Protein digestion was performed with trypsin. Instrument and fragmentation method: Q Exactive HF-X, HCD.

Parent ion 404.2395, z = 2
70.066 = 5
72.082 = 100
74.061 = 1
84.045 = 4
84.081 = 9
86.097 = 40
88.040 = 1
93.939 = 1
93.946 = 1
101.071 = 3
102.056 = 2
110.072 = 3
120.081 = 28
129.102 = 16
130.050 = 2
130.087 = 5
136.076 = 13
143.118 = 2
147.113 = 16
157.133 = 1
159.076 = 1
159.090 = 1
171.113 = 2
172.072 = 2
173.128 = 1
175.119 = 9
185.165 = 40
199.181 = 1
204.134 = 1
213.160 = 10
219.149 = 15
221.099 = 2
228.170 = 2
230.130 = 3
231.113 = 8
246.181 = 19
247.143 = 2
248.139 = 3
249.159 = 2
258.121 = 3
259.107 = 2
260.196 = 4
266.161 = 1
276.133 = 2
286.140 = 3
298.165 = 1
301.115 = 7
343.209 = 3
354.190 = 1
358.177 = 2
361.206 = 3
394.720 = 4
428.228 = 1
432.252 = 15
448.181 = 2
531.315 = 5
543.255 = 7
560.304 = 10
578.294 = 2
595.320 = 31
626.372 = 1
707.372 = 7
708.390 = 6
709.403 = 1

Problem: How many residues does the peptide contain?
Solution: 7 amino acid residues.

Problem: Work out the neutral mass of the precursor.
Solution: It comes to 806.464 Da, via (m/z − 1.00728) × 2.

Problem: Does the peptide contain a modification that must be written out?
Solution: No modifications to list.

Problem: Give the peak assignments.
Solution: Imm-V at 72.082; Imm-T at 74.061; Imm-L/I at 86.097; Imm-Y at 136.076; GT internal at 159.076; y1 at 175.119; a2 at 185.165; b2 at 213.160; y5^2 at 298.165; y4 at 432.252; y5-17 at 578.294; y5 at 595.320; y6 at 708.390

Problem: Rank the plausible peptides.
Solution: VLYGTVR
Estimated probability: 0.85
Alternatives: nothing close

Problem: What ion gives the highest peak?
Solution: m/z 72.082 represents Imm-V, namely the immonium ion of valine.

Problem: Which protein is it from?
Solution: 2-aminoethanethiol dioxygenase (ADO, Q96SZ5), residues 123 to 129.

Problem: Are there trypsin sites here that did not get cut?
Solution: Zero.